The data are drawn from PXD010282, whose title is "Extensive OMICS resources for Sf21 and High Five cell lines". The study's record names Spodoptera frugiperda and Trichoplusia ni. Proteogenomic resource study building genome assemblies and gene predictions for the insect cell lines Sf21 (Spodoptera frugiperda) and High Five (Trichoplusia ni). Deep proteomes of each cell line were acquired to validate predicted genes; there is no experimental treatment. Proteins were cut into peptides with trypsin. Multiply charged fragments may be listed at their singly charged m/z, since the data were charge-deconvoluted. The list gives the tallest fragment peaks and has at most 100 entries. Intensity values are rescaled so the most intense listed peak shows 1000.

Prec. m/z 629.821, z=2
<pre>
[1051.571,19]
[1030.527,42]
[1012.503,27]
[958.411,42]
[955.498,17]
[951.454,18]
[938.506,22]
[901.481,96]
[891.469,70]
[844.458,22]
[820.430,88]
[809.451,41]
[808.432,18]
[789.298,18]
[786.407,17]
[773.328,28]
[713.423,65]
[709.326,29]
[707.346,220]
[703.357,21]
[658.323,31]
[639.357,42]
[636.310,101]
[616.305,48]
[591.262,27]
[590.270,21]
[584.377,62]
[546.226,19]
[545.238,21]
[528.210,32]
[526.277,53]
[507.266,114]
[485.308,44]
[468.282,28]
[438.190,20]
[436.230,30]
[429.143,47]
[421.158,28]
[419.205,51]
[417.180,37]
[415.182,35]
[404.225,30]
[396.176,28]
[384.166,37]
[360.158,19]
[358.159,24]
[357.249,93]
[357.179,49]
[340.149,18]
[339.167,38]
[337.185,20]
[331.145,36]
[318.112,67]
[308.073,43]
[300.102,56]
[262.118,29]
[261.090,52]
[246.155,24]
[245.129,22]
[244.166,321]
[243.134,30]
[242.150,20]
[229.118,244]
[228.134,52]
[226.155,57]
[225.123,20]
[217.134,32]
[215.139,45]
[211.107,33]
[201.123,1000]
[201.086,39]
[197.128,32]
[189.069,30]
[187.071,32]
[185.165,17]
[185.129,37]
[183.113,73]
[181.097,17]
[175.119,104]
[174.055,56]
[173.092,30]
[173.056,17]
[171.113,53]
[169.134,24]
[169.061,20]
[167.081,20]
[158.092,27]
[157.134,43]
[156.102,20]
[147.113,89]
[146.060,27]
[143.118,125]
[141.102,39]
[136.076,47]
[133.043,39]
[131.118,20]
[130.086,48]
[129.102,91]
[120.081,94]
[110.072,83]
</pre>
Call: DLEGMEVQLPK 99%
Chemical formula: C54H91N13O19S
Calculated mass: 1257.6275 Da
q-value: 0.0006
Measured neutral mass: 1257.627 Da
Peak annotations: 129.102 is y1-H2O, 130.086 is y1-NH3, 147.113 is y1, 169.061 is internal-EG-H2O, 187.071 is internal-EG, 189.069 is internal-GM, 201.123 is a2, 211.107 is b2-H2O, 215.139 is internal-LE-CO, 225.123 is internal-LE-H2O, 226.155 is y2-H2O, 228.134 is internal-VQ, 229.118 is b2, 242.150 is internal-QL, 243.134 is internal-LE, 244.166 is y2, 261.090 is internal-ME, 300.102 is internal-EGM-H2O, 318.112 is internal-EGM, 339.167 is internal-EVQ-H2O, 340.149 is b3-H2O, 357.179 is internal-EVQ, 357.249 is y3, 358.159 is b3, 360.158 is internal-MEV, 415.182 is b4, 417.180 is internal-GMEV, 468.282 is y4-NH3, 485.308 is y4, 528.210 is b5-H2O, 546.226 is b5, 584.377 is y5, 713.423 is y6, 844.458 is y7, 901.481 is y8, 1012.503 is y9-H2O, 1030.527 is y9